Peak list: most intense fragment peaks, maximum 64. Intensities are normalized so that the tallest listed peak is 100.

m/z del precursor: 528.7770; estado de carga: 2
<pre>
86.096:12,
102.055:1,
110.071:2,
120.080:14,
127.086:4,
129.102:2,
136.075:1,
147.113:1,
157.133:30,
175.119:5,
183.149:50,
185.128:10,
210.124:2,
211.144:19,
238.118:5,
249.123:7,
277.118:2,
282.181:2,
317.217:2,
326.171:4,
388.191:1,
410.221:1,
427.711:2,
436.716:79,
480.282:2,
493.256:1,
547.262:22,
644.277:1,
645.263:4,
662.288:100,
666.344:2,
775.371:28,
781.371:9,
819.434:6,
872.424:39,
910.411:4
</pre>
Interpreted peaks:
175.119,y1 +R
547.262,y4 +GWE
662.288,y5 +N(deam)
775.371,y6 +I
388.191,y6²⁺
872.424,y7 +P
436.716,y7²⁺
493.256,y8²⁺ +L
185.128,b2 +AL
282.181,b3 +P
644.277,y5-H2O
645.263,y5-NH3
427.711,y7-H2O²⁺
157.133,a2
183.149,int(LP-CO)
211.144,int(LP)
326.171,int(PIN(deam))
86.096,immonium L/I
102.055,immonium E
Possible peptides:
  ALPIN(deam)GWER 99%
Modified residues: deamidation on N5
Molecular formula: C48H73N13O14
Theoretical neutral mass: 1055.5400 Da
Precursor mass error: -0.5 ppm
Explained intensity: 86%
Bonds covered: 6 of 8
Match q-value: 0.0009

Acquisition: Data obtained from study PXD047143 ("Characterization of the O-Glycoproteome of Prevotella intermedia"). Source organism: Prevotella intermedia ATCC 25611 = DSM 20706. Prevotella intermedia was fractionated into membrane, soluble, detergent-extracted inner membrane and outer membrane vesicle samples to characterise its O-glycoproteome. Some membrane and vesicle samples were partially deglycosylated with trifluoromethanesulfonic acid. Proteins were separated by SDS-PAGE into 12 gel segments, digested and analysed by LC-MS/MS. Recorded for this sample: strain: ATCC 25611. Protease used: trypsin. Spectra were acquired on Orbitrap Fusion Lumos.